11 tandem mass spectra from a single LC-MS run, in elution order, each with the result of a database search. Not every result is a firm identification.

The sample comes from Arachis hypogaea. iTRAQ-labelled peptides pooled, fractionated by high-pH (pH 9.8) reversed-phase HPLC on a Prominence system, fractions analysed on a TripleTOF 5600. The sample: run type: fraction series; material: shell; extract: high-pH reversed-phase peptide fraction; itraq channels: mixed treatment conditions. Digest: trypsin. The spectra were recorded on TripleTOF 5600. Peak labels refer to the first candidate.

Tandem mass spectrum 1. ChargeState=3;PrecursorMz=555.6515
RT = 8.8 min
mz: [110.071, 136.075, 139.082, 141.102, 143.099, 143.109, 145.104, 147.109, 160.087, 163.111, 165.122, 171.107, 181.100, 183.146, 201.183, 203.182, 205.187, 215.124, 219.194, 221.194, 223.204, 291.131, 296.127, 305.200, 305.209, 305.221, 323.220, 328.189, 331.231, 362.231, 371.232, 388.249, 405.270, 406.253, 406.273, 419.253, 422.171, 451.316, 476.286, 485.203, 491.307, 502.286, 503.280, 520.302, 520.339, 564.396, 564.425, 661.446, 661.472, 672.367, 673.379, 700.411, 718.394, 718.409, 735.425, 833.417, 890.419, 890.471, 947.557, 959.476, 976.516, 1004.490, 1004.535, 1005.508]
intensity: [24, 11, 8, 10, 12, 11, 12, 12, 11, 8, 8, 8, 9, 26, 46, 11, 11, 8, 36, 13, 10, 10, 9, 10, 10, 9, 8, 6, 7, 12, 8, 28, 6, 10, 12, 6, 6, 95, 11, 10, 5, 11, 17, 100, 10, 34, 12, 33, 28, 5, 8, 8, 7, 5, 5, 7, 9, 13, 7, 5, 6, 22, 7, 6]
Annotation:
451.316,y1 +K(+304.21)
564.396,y2 +L
661.446,y3 +P
331.231,y3^2
388.249,y4^2 +N
947.557,y6 +N(+0.98)G
406.253,b1 +(+304.21)-T
520.302,b2 +N
718.409,b4 +PT
833.417,b5 +N(+0.98)
1004.490,b7 +GN
502.286,b2-H2O
503.280,b2-NH3
305.209,cleaved tag
Leading candidate: (+304.21)-TNPTN(+0.98)GNPLK(+304.21), 80% / (+304.21)-TNPTNGN(+0.98)PLK(+304.21), 15%
These differ only in where the modification sits.
Protein: Agglutinin (Ahy_B09g099017, A0A444XSM6) | Observed mass: 1663.933 Da

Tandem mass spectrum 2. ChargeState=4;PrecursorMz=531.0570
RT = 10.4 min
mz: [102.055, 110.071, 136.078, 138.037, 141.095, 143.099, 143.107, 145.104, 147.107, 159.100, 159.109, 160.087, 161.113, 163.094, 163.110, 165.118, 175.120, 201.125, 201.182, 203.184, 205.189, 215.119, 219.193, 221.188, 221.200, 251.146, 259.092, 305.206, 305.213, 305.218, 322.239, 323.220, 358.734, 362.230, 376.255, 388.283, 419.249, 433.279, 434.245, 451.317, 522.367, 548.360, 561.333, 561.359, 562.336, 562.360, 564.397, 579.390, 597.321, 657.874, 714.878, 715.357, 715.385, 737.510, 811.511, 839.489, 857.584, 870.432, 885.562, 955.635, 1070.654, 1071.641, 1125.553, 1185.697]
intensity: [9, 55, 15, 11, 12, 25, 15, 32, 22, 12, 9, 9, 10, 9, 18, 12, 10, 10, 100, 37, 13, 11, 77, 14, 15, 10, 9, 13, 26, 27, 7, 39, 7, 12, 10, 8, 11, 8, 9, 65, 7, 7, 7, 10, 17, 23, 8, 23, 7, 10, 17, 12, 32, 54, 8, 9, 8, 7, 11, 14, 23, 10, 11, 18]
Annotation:
451.317,y1 +K(+304.21)
579.390,y2 +Q
737.510,b1 +(+304.21)-K(+304.21)
955.635,b3 +FA
1070.654,b4 +D
1185.697,b5 +N(+0.98)
657.874,b6^2 +E
715.385,b7^2 +D
562.360,y2-NH3
102.055,imm. E
305.218,cleaved tag
Leading candidate: (+304.21)-K(+304.21)FADN(+0.98)EDLQK(+304.21), 90%
Precursor mass error: +5.1 ppm | Observed mass: 2120.199 Da

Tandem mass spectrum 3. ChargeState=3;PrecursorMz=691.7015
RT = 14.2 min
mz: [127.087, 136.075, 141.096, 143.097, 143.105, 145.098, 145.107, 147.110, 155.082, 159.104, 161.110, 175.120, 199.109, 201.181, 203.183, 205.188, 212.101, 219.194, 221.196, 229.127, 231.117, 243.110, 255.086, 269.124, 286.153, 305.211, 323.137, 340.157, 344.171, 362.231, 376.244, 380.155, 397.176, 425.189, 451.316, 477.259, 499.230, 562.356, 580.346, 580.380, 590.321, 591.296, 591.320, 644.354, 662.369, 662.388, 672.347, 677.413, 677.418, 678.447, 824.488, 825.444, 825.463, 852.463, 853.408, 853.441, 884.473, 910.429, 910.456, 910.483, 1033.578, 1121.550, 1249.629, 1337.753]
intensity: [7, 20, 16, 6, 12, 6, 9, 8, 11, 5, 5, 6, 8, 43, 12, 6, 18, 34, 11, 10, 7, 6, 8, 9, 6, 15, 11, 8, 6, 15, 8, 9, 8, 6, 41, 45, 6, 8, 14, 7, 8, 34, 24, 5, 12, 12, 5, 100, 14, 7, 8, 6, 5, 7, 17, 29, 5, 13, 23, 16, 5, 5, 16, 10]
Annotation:
451.316,y1 +K(+304.21)
677.413,y3 +PE
824.488,y4 +F
362.231,b1 +(+304.21)-G
477.259,b2 +N(+0.98)
591.296,b3 +N
853.441,b5 +VY
910.456,b6 +G
1121.550,b8 +PN
1249.629,b9 +Q
562.356,y2-H2O
825.444,a5
269.124,int. GPN
136.075,imm. Y
305.211,cleaved tag
Leading candidate: (+304.21)-GN(+0.98)NVYGPNQFPEK(+304.21), 95%
Precursor mass error: +1.9 ppm | Observed mass: 2072.083 Da

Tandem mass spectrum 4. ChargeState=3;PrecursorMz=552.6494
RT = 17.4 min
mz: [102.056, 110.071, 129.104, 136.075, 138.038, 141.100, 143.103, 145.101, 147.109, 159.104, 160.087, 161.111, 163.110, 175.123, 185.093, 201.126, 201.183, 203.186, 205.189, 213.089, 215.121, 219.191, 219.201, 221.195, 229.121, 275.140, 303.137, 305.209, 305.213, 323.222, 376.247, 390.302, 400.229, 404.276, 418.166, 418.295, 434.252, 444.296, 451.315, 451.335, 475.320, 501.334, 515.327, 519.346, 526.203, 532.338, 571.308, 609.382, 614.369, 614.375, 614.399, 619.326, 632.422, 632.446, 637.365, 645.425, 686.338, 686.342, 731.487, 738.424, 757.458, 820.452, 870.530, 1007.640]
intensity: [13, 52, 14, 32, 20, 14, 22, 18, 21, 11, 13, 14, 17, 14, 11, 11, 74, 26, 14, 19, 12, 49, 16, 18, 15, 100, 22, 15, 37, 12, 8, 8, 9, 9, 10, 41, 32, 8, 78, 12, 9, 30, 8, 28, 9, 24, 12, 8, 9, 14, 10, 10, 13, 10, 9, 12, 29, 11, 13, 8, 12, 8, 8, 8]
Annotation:
444.296,y4
515.327,y5 +A
757.458,y7 +LE
870.530,y8 +I
434.252,b1 +(+304.21)-E
571.308,b2 +H
686.342,b3 +D
102.056,imm. E
110.071,imm. H
305.213,cleaved tag
Leading candidate: (+304.21)-EHDVILEAAVVR at M+1, 60%
Observed mass: 1654.926 Da (M+1 peak)

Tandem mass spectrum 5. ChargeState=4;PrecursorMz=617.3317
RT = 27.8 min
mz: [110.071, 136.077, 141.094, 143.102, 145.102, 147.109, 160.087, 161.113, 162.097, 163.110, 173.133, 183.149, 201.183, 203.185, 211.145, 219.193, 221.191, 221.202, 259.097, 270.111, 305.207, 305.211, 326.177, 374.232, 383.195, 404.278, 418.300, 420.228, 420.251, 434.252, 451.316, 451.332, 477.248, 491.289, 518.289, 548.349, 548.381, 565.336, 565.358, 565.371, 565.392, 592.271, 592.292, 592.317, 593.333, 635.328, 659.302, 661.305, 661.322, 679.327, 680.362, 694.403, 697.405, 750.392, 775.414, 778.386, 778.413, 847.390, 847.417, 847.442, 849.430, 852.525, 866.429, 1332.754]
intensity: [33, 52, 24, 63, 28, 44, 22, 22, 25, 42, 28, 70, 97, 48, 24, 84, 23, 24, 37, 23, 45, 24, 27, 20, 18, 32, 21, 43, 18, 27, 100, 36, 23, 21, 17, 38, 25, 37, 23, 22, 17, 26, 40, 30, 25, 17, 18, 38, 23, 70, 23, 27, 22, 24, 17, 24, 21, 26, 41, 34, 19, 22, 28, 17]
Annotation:
451.316,y1 +K(+304.21)
565.358,y2 +N
592.292,b3 +(+304.21)-DGD
679.327,b4 +S
778.386,b5 +V
661.305,b4-H2O
847.417,b6-H2O
750.392,a5
305.211,cleaved tag
Leading candidate: (+304.21)-DGDSVSIAEPLN(+0.98)GPLMNK(+304.21), 60% / (+304.21)-DGDSVTATAVAEFRYQK(+304.21), 15%
Observed mass: 2465.298 Da

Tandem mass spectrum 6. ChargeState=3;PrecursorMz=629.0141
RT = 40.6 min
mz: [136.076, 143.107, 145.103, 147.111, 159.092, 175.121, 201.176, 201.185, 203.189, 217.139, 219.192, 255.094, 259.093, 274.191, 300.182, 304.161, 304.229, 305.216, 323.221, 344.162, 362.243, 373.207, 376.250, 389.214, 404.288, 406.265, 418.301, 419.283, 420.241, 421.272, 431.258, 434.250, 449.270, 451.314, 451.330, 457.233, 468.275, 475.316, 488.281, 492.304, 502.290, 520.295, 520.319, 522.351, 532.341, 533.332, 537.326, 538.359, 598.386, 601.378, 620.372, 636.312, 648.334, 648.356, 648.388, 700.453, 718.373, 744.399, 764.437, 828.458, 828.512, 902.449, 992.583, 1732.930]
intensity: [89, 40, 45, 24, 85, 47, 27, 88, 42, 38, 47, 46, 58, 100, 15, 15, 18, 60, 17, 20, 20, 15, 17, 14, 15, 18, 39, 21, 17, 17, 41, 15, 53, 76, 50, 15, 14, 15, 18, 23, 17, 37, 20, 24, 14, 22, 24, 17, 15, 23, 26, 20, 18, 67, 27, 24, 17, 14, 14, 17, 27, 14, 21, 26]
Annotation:
175.121,y1 +R
274.191,y2 +V
389.214,y3 +D
488.281,y4 +V
601.378,y5 +L
718.373,y12^2
449.270,b2 +(+304.21)-GS
520.295,b3 +A
648.356,b4 +Q
431.258,b2-H2O
502.290,b3-H2O
421.272,a2
492.304,a3
136.076,imm. Y
Leading candidate: (+304.21)-GSAQPFYQ(+0.98)VLVDVR at M+1, 50% / (+304.21)-GSAQPFYQVLVDVR at M+2, 40%
A deamidated peptide is hard to tell from a heavier isotope of the unmodified one.
Observed mass: 1884.020 Da (M+1 peak)

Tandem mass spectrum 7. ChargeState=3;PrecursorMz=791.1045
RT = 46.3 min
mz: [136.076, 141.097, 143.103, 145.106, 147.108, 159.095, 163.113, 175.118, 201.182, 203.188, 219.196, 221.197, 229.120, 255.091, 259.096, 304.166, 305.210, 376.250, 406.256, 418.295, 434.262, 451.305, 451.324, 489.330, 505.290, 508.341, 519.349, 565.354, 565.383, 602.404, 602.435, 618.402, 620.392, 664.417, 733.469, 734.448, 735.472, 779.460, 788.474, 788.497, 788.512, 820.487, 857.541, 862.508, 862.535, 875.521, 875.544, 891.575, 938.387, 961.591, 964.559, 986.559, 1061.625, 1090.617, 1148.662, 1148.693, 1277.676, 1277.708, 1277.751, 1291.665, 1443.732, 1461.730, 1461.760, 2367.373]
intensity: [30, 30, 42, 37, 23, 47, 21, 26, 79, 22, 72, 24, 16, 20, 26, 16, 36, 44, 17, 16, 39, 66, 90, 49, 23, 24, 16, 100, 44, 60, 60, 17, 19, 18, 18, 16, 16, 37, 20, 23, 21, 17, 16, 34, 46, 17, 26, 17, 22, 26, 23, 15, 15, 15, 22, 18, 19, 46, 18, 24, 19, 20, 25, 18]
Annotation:
451.324,y1 +K(+304.21)
508.341,y2 +G
565.354,y3 +G
735.472,y5 +GL
376.250,b1 +(+304.21)-A
489.330,b2 +L
788.497,b4 +IW
875.521,b5 +S
1061.625,b6 +W
1291.665,b8 +DD
1461.730,b10-H2O
159.095,imm. W
305.210,cleaved tag
Leading candidate: (+304.21)-ALIWSWDDSTVGGLGGK(+304.21) at M+1, 99%
Observed mass: 2370.292 Da (M+1 peak)

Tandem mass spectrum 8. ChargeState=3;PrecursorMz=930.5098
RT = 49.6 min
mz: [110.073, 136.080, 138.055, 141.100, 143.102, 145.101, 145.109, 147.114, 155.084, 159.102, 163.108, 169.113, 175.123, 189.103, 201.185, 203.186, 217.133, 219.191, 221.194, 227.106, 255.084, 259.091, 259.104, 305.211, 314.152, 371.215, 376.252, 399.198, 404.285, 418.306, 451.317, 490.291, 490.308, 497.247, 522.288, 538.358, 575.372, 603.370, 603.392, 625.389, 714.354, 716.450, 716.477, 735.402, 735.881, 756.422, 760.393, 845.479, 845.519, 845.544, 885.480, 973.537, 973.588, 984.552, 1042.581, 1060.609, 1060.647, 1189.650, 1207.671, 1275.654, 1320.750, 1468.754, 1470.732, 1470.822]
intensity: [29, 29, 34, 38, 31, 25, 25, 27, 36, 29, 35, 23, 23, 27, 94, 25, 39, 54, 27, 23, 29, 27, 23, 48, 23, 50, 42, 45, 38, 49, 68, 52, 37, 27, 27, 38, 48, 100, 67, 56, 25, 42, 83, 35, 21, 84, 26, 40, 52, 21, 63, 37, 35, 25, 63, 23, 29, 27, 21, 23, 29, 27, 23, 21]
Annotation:
451.317,y1 +K(+304.21)
538.358,y2 +S
625.389,y3 +S
756.422,y4 +M
885.480,y5 +E
984.552,y6 +V
735.402,y11^2
376.252,b1 +(+304.21)-A
490.291,b3 +GG
603.370,b4 +I
716.450,b5 +I
845.519,b6 +E
1060.609,b8 +QS
1207.671,b9 +F
1320.750,b10 +L
1042.581,b8-H2O
1189.650,b9-H2O
Leading candidate: (+304.21)-AGGIIEQSFLPGPFSVEMSSK(+304.21), 99%
Precursor mass error: +5.2 ppm | Protein: Lipoxygenase (Ahy_A09g045487, A0A445BMH5) | Observed mass: 2788.508 Da | Peptide ends: one end was not made by the enzyme

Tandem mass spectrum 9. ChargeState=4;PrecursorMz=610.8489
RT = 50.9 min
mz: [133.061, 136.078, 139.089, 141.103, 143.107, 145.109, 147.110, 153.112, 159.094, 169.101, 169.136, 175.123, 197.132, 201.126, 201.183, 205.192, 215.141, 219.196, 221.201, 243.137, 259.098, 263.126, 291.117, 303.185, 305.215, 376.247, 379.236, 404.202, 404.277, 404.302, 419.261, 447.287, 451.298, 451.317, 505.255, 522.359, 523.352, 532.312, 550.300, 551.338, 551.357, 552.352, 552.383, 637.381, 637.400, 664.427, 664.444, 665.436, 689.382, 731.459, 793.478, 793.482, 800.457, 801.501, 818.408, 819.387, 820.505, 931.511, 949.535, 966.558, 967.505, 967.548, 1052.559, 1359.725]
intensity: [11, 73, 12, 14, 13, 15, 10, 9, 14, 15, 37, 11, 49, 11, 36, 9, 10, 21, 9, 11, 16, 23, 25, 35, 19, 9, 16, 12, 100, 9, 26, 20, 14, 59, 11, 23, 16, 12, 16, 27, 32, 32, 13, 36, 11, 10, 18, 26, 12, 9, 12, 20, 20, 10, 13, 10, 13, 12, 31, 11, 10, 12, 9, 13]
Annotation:
451.317,y1 +K(+304.21)
522.359,y2 +A
637.381,y3 +D
800.457,y4 +Y
1359.725,y9
404.277,b1 +(+304.21)-V
551.357,b2 +F
664.427,b3 +L
793.478,b4 +E
967.548,b6 +SS
949.535,b6-H2O
523.352,a2
136.078,imm. Y
305.215,cleaved tag
665.436,b3 iso1
Leading candidate: (+304.21)-VFLESSLPVISYYDAK(+304.21) at M+1, 99%
Protein: UMP-CMP kinase (Ahy_A02g010016, A0A445EIY6) | Observed mass: 2439.366 Da (M+1 peak)

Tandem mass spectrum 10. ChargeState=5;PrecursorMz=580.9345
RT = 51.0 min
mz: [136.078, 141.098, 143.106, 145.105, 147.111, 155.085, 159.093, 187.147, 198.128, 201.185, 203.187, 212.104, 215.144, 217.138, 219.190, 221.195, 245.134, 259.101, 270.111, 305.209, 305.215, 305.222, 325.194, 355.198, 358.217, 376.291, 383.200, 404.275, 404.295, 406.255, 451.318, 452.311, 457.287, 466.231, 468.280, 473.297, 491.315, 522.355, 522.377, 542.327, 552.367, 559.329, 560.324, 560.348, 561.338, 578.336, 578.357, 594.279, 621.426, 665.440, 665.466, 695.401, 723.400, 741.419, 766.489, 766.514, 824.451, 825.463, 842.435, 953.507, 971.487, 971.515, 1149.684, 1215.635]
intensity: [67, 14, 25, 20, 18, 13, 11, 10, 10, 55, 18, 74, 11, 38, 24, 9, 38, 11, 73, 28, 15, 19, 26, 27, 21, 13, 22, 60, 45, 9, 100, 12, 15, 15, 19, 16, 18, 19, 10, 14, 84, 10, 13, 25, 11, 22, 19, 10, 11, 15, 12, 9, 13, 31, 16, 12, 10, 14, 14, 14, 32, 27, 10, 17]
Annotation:
451.318,y1 +K(+304.21)
552.367,y2 +T
665.440,y3 +L
766.489,y4 +T
404.275,b1 +(+304.21)-V
491.315,b2 +S
578.336,b3 +S
741.419,b4 +Y
842.435,b5 +T
971.487,b6 +E
1215.635,b8 +PF
473.297,b2-H2O
560.324,b3-H2O
723.400,b4-H2O
824.451,b5-H2O
953.507,b6-H2O
376.291,a1
136.078,imm. Y
305.209,cleaved tag
Leading candidate: (+304.21)-VSSYTEPFLVPNLPGDITLTK(+304.21) at M+1, 95%
Observed mass: 2899.636 Da (M+1 peak)

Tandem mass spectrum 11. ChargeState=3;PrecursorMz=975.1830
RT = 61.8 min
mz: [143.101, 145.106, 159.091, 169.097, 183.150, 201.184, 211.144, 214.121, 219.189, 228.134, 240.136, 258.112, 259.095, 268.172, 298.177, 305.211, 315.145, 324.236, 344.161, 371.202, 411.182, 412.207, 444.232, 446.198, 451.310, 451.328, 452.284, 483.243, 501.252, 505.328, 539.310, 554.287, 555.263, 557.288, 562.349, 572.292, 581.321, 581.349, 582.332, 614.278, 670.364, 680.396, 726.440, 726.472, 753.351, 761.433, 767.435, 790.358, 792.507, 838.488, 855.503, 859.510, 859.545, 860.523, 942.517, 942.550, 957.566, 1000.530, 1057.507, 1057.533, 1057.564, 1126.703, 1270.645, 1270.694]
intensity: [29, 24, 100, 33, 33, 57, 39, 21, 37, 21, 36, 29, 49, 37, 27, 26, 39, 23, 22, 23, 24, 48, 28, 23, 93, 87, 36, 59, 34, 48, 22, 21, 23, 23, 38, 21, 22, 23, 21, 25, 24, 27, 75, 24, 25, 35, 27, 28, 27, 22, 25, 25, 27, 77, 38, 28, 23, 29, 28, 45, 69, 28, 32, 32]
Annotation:
451.310,y1 +K(+304.21)
726.440,y3 +FQ
855.503,y4 +E
942.517,y5 +S
1057.533,y6 +D
1270.645,y8 +NV
444.232,b4
501.252,b5 +G
572.292,b6 +A
790.358,b8 +MS
562.349,y2-NH3
240.136,b3-H2O
483.243,b5-H2O
298.177,int. SPI
315.145,int. WGA
452.284,int. PIIQ
680.396,int. PIIQEV
159.091,imm. W
305.211,cleaved tag
Leading candidate: ASVWGAMSPIIQEVALNVDSEFQK(+304.21), 90%
Precursor mass error: +5.7 ppm | Observed mass: 2922.527 Da